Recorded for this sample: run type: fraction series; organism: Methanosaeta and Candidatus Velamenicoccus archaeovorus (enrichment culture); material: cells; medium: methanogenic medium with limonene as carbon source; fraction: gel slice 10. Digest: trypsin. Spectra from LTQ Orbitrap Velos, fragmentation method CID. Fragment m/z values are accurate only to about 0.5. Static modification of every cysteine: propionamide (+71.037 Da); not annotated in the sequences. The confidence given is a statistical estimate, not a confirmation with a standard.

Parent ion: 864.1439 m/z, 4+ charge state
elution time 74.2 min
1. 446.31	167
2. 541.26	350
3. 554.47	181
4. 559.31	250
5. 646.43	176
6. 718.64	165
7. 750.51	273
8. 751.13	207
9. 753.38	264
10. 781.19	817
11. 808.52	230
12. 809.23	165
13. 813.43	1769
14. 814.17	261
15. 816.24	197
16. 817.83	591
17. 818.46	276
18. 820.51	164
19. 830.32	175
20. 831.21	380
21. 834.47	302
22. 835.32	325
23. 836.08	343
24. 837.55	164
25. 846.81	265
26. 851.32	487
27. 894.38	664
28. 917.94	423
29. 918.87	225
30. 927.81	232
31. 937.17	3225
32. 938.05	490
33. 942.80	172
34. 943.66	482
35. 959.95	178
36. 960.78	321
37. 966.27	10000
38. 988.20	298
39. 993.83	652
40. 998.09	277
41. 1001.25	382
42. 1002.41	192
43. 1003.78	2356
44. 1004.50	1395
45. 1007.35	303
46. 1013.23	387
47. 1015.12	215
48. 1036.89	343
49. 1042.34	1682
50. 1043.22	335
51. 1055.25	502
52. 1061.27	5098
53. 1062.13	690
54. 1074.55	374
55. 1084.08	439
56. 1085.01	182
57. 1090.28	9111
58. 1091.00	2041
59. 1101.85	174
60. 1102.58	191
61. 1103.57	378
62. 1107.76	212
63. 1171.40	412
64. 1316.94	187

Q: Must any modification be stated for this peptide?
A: Modifications to report: none.

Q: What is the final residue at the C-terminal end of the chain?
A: K, lysine.

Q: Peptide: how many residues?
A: A total of 32 residues.

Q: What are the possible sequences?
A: DASGDISGYTFHMADVATDNYDREFSLGLASK - 0.99

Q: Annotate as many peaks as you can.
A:
ion	m/z
b6-H2O	541.26
b6	559.31
y21 3+	781.19
b16 2+	834.47
y25 3+	937.17
y17 2+	943.66
y26 3+	966.27
y18 2+	1001.25
y27 3+	1003.78
y29 3+	1061.27
y30 3+	1090.28